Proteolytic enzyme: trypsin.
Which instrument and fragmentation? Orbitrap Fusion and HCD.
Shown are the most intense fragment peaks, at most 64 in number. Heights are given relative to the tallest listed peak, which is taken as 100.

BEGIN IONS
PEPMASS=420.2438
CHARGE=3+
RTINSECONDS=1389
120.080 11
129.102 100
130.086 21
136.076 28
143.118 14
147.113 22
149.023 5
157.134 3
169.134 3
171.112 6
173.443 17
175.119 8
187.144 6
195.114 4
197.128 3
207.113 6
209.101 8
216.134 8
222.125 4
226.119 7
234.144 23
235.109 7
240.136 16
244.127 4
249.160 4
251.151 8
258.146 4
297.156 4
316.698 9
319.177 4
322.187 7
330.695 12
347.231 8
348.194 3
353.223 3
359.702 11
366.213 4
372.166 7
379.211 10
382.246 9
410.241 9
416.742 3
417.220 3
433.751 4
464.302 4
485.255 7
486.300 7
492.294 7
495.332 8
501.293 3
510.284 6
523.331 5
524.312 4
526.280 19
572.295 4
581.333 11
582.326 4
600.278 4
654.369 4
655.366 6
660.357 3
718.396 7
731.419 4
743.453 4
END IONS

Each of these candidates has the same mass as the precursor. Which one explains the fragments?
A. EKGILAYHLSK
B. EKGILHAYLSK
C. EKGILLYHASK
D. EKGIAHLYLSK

B (EKGILHAYLSK). Matches (b and y ions) = 7 for A, 9 for B, 6 for C and 6 for D.

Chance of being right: 99%
Annotation:
129.102	y_1-H2O
130.086	y_1-NH3
136.076	Y immonium
147.113	y_1
216.134	y_2-H2O
234.144	y_2
240.136	b_2-H2O
258.146	b_2
297.156	b_3-H2O
322.187	int. LHA
330.695	b_6-H2O²⁺
347.231	y_3
348.194	int. AYL
359.702	y_6²⁺
366.213	b_7-H2O²⁺
372.166	int. HAY
410.241	b_4-H2O
485.255	int. LHAY
492.294	y_9-H2O²⁺
501.293	y_9²⁺
510.284	y_4
523.331	b_5-H2O
524.312	b_5-NH3
581.333	y_5
718.396	y_6
731.419	b_7-H2O